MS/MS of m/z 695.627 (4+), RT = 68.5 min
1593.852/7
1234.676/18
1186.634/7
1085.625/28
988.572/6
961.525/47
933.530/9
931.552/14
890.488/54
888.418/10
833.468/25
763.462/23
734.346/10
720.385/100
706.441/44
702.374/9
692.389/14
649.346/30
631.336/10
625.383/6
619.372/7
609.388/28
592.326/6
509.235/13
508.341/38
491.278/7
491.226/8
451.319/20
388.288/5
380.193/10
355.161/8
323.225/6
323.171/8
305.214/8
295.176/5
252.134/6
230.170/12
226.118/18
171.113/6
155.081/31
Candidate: [+304.2071]-GETGALGAPGAP[+15.9949]GPPGSPGPAGPTGK[+304.2071]
Confidence in the match: 0.35
Other contenders: [+304.2071]-GETGALGAPGAPGPP[+15.9949]GSPGPAGPTGK[+304.2071] [0.30]
The doubt is over which residue is modified.
Precursor neutral mass: 2778.479 Da
Ion assignments, assuming the first: y1 (451.32) | y2 (508.34) | y3 (609.39) | y4 (706.44) | y5 (763.46) | y7 (931.55) | y8 (988.57) | y9 (1085.63) | y15 (1593.85) | b2 (491.28) | b3 (592.33) | b4 (649.35) | b5 (720.39) | b6 (833.47) | b7 (890.49) | b8 (961.53) | b11 (1186.63) | b4-H2O (631.34) | b5-H2O (702.37) | a5 (692.39) | a8 (933.53) | internal PG (155.08) | internal LG (171.11) | internal GAP (226.12) | internal GPP (252.13) | internal PGPA (323.17) | internal PGPAG (380.19) | internal P[+15.9949]GPPGS (509.24) | intact tag (305.21)

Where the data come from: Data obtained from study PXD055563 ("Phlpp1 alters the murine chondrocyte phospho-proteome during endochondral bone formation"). The material is from Mus musculus. Sample conditions: material: chondrocytes; extract: total protein (unenriched); fraction: 02. The peptides result from digestion with trypsin. The spectra were recorded on Orbitrap Fusion Lumos.